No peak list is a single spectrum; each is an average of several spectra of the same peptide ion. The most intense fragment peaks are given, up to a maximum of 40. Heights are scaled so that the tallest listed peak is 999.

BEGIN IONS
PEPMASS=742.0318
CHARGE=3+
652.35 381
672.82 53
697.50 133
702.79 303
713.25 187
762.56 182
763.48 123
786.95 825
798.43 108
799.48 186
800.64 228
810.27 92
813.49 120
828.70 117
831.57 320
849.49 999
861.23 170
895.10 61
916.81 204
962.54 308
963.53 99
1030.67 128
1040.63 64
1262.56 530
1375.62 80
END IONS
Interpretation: VYEFIFGENYISSGGLEATK
Assignment confidence: 90%
PTMs: none
Chemical formula: C103H150N22O33
Theoretical neutral mass: 2223.0736 Da
Bonds covered: 6 of 19
From protein: Phosphoethanolamine N-methyltransferase (PMT, Q8IDQ9)
Protein positions: 26-45
Stretches of unproven order: V1-E3, F4-I5, G7-Y10, S13-K20
Peak identities: y8 (762.56) | y9 (849.49) | y10 (962.54) | y14(2+) (713.25) | y15(2+) (786.95) | y17(2+) (916.81) | b5 (652.35) | b6 (799.48) | b10 (1262.56) | b11 (1375.62) | b19-H2O(2+) (1030.67) | y10 iso1 (963.53)

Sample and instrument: Source organism: Plasmodium falciparum. The data were collected using CID fragmentation. Fragment tolerance: 0.5 m/z.